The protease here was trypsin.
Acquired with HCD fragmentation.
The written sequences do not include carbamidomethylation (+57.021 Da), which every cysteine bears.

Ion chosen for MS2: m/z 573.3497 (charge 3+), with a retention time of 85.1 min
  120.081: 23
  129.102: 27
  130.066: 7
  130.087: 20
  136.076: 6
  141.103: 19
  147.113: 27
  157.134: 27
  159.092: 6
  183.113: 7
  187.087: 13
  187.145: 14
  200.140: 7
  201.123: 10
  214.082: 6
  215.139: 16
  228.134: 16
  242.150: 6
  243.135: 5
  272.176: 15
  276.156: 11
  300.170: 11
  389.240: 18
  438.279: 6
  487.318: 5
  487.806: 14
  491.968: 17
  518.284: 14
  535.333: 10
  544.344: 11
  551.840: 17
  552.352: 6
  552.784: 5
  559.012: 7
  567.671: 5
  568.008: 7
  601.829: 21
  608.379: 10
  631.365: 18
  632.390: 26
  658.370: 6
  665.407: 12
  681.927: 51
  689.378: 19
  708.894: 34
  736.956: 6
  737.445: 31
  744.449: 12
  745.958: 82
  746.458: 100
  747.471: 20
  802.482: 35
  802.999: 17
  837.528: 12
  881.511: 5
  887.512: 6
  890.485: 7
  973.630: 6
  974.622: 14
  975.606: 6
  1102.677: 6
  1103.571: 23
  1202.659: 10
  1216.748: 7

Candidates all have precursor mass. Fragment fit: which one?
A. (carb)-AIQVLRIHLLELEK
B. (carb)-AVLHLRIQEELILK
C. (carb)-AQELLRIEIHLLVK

Pick A, (carb)-AIQVLRIHLLELEK. Matched b and y ions per candidate: 15 for A, 4 for B and 1 for C.

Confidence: firm
Ion assignments: 147.113 -> y1 +K, 276.156 -> y2 +E, 389.240 -> y3 +L, 518.284 -> y4 +E, 631.365 -> y5 +L, 744.449 -> y6 +L, 881.511 -> y7 +H, 632.390 -> y10(2+) +LRI, 681.927 -> y11(2+) +V, 745.958 -> y12(2+) +Q, 228.134 -> b2 +(carb)-AI, 837.528 -> b7, 487.806 -> b8(2+) +H, 544.344 -> b9(2+) +L, 665.407 -> b11(2+) +LE, 129.102 -> y1-H2O, 130.087 -> y1-NH3, 130.066 -> y2-NH3(2+), 736.956 -> y12-H2O(2+), 737.445 -> y12-NH3(2+), 535.333 -> b9-H2O(2+), 200.140 -> a2, 567.671 -> p-NH3(3+), 568.008 -> p-NH3(3+) 13C, 746.458 -> y12(2+) 13C